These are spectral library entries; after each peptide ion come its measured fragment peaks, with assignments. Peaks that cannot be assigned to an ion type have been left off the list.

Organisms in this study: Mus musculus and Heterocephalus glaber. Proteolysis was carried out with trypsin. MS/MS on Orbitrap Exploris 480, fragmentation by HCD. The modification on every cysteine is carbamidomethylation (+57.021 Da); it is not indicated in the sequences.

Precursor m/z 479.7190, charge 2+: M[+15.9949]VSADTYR
136.076 5 Imm-Y
175.119 15 y(1)+
183.113 5 b(2)-CH4SO+
219.117 47 a(2)+
247.111 9 b(2)+
258.145 4 int VSA
321.159 4 y(2)-NH3+
338.182 5 y(2)+
439.233 30 y(3)+
447.722 10 precursor-CH4SO++
537.229 3 y(4)-NH3+
554.261 16 y(4)+
625.293 17 y(5)+
712.326 100 y(6)+
811.398 14 y(7)+
Probability: 0.99

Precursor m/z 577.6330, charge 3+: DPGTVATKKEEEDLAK
129.103 38 y(1)-H2O+
130.086 9 y(1)-NH3+
147.113 18 y(1)+
185.093 45 a(2)+
213.087 16 b(2)+
218.150 11 y(2)+
252.099 7 b(3)-H2O+
256.128 9 int PGT
270.111 16 b(3)+
331.236 23 y(3)+
343.160 7 a(4)+
353.148 15 b(4)-H2O+
355.197 7 int PGTV
371.157 14 b(4)+
481.245 11 y(8)++
539.291 53 y(15)+++
545.291 11 y(9)++
595.817 14 y(10)++
631.345 35 y(11)++
680.875 40 y(12)++
704.346 12 y(6)+
731.396 27 y(13)++
750.902 17 y(14)-H2O++
759.904 100 y(14)++
833.391 27 y(7)+
961.482 19 y(8)+
Probability: 0.99

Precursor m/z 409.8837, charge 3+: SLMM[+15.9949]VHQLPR
110.071 6 Imm-H
173.129 100 a(2)+
175.119 5 y(1)+
183.114 4 b(2)-H2O+
201.124 20 b(2)+
255.146 7 y(2)-NH3+
272.172 13 y(2)+
279.084 12 int MM[+15.9949]
314.154 4 b(3)-H2O+
325.691 25 y(5)++
385.256 11 y(3)+
416.744 10 y(7)-CH4SO++
448.744 9 y(7)++
513.315 28 y(4)+
650.374 37 y(5)+
749.443 27 y(6)+
Probability: 0.98